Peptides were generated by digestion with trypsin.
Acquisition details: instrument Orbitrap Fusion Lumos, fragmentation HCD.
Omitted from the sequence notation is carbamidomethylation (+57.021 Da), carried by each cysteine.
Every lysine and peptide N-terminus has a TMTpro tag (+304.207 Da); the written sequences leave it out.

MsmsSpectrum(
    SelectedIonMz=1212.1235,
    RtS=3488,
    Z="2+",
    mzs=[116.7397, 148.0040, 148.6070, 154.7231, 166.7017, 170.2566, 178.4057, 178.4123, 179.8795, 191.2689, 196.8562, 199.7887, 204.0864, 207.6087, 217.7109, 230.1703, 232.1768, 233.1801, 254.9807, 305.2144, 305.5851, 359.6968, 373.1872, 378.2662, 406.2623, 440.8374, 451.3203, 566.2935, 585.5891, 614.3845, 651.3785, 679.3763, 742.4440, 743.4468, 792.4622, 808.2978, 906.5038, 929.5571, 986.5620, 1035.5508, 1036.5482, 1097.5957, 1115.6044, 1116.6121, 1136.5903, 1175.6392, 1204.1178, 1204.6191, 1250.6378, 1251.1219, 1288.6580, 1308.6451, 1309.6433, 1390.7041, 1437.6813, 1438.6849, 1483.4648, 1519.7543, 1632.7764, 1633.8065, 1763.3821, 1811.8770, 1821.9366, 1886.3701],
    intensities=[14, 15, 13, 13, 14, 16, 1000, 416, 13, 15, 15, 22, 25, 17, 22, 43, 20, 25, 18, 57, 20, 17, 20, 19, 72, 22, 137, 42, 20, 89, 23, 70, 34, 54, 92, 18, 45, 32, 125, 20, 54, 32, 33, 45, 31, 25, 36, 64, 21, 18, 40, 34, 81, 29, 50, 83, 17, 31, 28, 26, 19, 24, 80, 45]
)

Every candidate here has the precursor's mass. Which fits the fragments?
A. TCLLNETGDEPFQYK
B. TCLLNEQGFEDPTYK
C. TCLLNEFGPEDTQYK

Option A, TCLLNETGDEPFQYK. Matched b and y fragment ions: 14 for A, 8 for B and 9 for C.

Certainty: confident, 99%
Fragment matches: 451.3203: y1; 614.3845: y2; 742.4440: y3; 986.5620: y5; 1115.6044: y6; 406.2623: b1; 566.2935: b2; 679.3763: b3; 792.4622: b4; 906.5038: b5; 1035.5508: b6; 1136.5903: b7; 1308.6451: b9; 1437.6813: b10; 1097.5957: y6-H2O; 378.2662: a1; 651.3785: a3; 373.1872: int PFQ; 305.2144: cleaved tag; 1116.6121: y6 M+1; 1438.6849: b10 M+1